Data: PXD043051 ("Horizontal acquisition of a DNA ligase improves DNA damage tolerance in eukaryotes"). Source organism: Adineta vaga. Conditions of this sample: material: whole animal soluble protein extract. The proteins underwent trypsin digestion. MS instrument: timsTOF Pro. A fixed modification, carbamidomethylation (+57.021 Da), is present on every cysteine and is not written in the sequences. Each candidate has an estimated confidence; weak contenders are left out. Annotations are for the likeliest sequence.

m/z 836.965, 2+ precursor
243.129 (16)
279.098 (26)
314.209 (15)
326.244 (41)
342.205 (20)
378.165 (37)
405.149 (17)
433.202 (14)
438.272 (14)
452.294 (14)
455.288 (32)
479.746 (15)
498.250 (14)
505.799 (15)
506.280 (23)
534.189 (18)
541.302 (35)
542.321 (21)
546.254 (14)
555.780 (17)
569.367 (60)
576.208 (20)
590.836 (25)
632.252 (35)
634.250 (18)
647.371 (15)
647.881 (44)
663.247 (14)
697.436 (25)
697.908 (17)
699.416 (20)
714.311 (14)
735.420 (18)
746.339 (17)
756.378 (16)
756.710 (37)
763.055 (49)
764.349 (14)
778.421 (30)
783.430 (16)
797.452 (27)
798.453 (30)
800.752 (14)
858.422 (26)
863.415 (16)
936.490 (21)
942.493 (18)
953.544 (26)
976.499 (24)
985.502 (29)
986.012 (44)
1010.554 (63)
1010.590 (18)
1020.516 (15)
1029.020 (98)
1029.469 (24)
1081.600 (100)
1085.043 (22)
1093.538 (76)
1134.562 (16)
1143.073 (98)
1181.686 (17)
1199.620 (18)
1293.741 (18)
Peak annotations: 569.367: y5, 279.098: b2 +DY, 378.165: b3 +V, 764.349: b7, 863.415: b8 +V, 976.499: b9 +L, 342.205: y3-NH3, 455.288: y4-NH3, 746.339: b7-H2O
First choice: DYVLDTGVLQPLLNI
Confidence in the match: 85%
Calculated monoisotopic mass: 1671.9083 Da
Explained intensity: 14%
Measured neutral mass: 1671.915 Da
Specificity: one end was not made by the enzyme